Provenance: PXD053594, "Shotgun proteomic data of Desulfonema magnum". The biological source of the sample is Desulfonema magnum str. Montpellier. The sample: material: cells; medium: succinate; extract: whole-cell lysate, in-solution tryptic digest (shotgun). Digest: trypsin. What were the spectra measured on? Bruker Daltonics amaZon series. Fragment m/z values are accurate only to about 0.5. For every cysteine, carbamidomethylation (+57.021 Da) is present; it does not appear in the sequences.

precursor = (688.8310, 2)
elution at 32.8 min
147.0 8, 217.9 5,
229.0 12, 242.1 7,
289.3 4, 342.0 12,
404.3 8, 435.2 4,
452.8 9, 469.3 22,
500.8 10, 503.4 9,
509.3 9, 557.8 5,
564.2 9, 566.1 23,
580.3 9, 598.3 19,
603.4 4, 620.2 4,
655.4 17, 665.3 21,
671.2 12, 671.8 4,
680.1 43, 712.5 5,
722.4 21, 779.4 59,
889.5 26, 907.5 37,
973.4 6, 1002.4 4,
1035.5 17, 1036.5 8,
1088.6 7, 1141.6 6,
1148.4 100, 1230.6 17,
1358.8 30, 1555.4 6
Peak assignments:
mz,ion
147.0,y1 +K
217.9,y2 +A
289.3,y3 +A
404.3,y4 +D
564.2,y5 +C
665.3,y6 +T
722.4,y7 +G
779.4,y8 +G
907.5,y9 +Q
1035.5,y10 +Q
1148.4,y11 +L
229.0,b2 +VE
342.0,b3 +L
598.3,b5 +QQ
655.4,b6 +G
712.5,b7 +G
973.4,b9 +TC
1088.6,b10 +D
1230.6,b12 +AA
889.5,y9-18
509.3,y10-18(2+)
566.1,y11-18(2+)
580.3,b5-18
1141.6,b11-18
680.1,precursor-18(2+)
1036.5,y10 isotope
Best candidate: VELQQGGTCDAAK (99%)
Modified residues: only the fixed ones
Theoretical neutral mass: 1375.6402 Da
Error: +5.3 ppm
Share of listed intensity explained: 80%
Cleavages seen: 11 of 12
Precursor neutral mass: 1375.647 Da
Order not fixed by the main ion series: V1-E2